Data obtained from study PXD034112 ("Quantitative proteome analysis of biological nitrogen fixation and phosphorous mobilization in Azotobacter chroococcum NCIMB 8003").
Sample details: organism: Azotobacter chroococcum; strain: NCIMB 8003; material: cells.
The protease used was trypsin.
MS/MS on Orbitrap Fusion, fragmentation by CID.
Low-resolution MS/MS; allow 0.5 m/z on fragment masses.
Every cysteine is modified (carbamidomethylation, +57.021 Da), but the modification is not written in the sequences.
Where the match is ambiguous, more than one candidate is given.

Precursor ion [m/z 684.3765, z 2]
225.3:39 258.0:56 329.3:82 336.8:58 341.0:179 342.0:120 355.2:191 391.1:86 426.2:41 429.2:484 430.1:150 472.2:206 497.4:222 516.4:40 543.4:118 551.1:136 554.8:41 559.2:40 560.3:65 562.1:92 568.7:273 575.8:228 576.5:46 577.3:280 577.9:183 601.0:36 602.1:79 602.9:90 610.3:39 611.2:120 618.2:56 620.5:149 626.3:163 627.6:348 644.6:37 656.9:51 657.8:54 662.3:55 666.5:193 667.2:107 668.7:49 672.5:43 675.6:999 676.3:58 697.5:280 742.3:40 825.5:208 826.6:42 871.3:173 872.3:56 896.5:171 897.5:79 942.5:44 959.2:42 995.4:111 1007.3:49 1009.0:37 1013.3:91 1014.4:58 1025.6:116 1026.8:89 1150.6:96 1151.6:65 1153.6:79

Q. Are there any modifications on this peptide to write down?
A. Negative.

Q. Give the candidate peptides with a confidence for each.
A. LTQEAKAEAAHAK - 99%

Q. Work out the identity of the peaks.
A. 355.2 is y3, 426.2 is y4, 472.2 is b4, 497.4 is y5, 543.4 is b5, 575.8 is b11++, 577.3 is y11++, 626.3 is y6, 627.6 is y12++, 675.6 is p-H2O++, 697.5 is y7, 742.3 is b7, 825.5 is y8, 826.6 is y8 isotope, 871.3 is b8, 872.3 is b8 isotope, 896.5 is y9, 897.5 is y9 isotope, 942.5 is b9, 1025.6 is y10, 1150.6 is b11, 1151.6 is b11 isotope, 1153.6 is y11

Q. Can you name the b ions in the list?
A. b4, b5, b7, b8, b9 and b11.